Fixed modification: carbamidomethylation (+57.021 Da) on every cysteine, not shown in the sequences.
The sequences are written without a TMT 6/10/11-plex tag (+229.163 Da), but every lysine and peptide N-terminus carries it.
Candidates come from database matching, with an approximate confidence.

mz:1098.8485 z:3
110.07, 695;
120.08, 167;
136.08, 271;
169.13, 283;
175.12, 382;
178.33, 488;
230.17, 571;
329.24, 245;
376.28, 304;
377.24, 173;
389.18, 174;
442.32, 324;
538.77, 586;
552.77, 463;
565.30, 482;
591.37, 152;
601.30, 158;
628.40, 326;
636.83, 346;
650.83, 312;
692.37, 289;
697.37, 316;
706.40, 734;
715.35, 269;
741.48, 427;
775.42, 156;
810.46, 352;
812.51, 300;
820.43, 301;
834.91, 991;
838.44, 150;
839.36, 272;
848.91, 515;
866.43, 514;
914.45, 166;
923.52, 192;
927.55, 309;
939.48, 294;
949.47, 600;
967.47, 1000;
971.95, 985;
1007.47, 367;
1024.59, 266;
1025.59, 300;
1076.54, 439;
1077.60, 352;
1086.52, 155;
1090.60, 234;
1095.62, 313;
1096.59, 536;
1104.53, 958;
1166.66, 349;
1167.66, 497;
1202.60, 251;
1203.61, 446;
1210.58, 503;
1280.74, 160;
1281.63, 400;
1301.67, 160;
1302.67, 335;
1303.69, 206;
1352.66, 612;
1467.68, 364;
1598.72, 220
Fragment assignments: y1+ = 175.12, y5+ = 692.37, y6+ = 820.43, y7+ = 949.47, y9+ = 1210.58, y10+ = 1281.63, y11+ = 1352.66, y12+ = 1467.68, y13+ = 1598.72, b1+ = 377.24, b3+ = 591.37, b4+ = 706.40, b5+ = 866.43, b6+ = 967.47, b7+ = 1104.53, b7++ = 552.77, b8++ = 601.30, b9++ = 650.83, b10++ = 715.35, b13++ = 848.91, b15++ = 971.95, b16++ = 1007.47, b7-H2O+ = 1086.52, a5+ = 838.44, a6+ = 939.48, a7+ = 1076.54, immonium H = 110.07, immonium F = 120.08, whole tag = 230.17
Rank 1: FTLDCTHPVED[Dehydrated]GIMDAANFEQFLQER
Posterior probability: 85%
Alternative assignments: nothing close
Modifications: dehydration on D11; Molecular formula: C142[13C]4H217N36[15N]O46S2; Theoretical neutral mass: 3293.5324 Da; Backbone bonds with an ion: 18 of 25; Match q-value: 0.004; Protein: Large ribosomal subunit protein eL22 (RPL22, P35268)

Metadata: Source organism: Homo sapiens. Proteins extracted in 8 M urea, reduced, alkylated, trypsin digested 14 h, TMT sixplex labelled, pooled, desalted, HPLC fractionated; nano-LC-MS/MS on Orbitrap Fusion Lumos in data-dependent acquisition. Sample details: material: cultured cells. Proteins were proteolysed with trypsin. Fragmentation: HCD; instrument: Orbitrap Fusion Lumos.